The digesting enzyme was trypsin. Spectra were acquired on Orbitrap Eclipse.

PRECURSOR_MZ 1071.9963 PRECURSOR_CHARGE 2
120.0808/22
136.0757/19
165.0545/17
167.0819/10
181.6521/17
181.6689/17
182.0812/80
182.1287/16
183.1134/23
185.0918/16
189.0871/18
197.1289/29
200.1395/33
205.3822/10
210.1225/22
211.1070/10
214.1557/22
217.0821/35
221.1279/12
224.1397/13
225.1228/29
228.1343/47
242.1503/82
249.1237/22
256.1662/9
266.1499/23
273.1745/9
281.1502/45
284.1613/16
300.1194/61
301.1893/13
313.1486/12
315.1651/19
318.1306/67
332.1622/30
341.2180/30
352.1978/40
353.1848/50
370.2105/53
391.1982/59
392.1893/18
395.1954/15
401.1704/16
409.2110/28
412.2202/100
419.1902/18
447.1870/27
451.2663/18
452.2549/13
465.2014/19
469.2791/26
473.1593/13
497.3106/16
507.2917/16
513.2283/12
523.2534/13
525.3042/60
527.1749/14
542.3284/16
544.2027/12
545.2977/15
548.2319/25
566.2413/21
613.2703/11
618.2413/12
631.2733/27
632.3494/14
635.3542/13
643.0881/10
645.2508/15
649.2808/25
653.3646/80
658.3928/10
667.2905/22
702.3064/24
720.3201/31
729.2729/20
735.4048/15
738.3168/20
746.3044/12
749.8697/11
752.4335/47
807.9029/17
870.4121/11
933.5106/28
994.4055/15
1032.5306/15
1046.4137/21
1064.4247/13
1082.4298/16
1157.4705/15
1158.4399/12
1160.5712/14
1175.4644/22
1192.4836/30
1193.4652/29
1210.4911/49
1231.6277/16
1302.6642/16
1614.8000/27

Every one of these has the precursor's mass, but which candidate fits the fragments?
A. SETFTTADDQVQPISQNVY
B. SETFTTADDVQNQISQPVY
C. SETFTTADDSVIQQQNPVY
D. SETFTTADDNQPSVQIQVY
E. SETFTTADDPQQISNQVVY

Answer: D (SETFTTADDNQPSVQIQVY).

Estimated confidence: confident
Ions assigned: 182.0812 y1 | 281.1502 y2 | 409.2110 y3 | 933.5106 y8 | 217.0821 b2 | 318.1306 b3 | 465.2014 b4 | 566.2413 b5 | 667.2905 b6 | 738.3168 b7 | 1082.4298 b10 | 1210.4911 b11 | 391.1982 y3-H2O | 392.1893 y3-NH3 | 300.1194 b3-H2O | 447.1870 b4-H2O | 548.2319 b5-H2O | 649.2808 b6-H2O | 720.3201 b7-H2O | 1064.4247 b10-H2O | 1192.4836 b11-H2O | 1193.4652 b11-NH3 | 189.0871 a2 | 266.1499 int. PSV-H2O | 284.1613 int. PSV | 313.1486 int. QPS | 315.1651 int. SVQ | 341.2180 int. VQI | 370.2105 int. QIQ | 412.2202 int. QPSV | 469.2791 int. VQIQ | 525.3042 int. PSVQI | 653.3646 int. PSVQIQ | 120.0808 immonium F | 136.0757 immonium Y